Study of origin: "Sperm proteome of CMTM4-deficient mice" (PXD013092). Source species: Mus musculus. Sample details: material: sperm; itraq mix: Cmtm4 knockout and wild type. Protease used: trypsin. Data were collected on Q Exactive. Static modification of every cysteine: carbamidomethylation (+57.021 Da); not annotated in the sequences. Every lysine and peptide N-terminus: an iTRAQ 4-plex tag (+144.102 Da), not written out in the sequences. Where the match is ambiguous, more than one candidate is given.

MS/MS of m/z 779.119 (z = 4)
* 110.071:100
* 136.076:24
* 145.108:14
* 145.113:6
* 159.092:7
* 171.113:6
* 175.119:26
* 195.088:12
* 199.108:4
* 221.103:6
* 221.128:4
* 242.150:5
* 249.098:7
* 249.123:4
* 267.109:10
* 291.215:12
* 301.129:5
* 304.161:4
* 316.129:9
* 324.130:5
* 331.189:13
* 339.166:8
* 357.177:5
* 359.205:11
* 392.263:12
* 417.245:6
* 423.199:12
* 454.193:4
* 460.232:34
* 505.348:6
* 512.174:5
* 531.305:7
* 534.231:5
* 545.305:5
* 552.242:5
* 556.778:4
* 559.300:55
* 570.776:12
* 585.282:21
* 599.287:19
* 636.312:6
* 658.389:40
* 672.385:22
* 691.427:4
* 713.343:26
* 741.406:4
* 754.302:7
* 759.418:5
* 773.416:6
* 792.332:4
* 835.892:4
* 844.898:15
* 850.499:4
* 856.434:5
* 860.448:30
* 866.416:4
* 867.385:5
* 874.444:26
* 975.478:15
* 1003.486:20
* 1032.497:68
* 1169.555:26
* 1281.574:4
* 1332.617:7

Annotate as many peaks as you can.
110.07: immonium H | 136.08: immonium Y | 145.11: intact tag | 159.09: immonium W | 171.11: int. GI | 175.12: y1 | 195.09: int. HG | 199.11: int. PT | 242.15: int. LQ | 249.10: int. EH-H2O | 267.11: int. EH | 301.13: int. YH | 304.16: y2 | 324.13: int. EHG | 331.19: b1 | 357.18: int. DLQ | 417.25: y3 | 423.20: int. HGID | 460.23: b2 | 531.31: a3 | 545.31: y4 | 559.30: b3 | 570.78: b8++ | 585.28: y10++ | 599.29: b9++ | 658.39: y5 | 672.39: b4 | 713.34: b11++ | 741.41: b5-H2O | 759.42: b5 | 773.42: y6 | 835.89: y15-H2O++ | 844.90: y15++ | 856.43: b6-H2O | 860.45: y7 | 874.44: b6 | 975.48: y8 | 1003.49: b7 | 1032.50: y9 | 1169.56: y10 | 1332.62: y11

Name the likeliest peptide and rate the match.
WEVISDEHGIDPTGTYHGDSDLQLER (confidence 99%)

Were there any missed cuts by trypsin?
No site was missed.

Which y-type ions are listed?
y1, y2, y3, y4, y5, y6, y7, y8, y9, y10, y11 and y15.

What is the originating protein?
Tubulin beta-4A chain (Tubb4a, Q9D6F9), residues 21 to 46; it is shared, with other genes numbering 1.

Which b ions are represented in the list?
b1, b2, b3, b4, b5, b6, b7, b8, b9 and b11.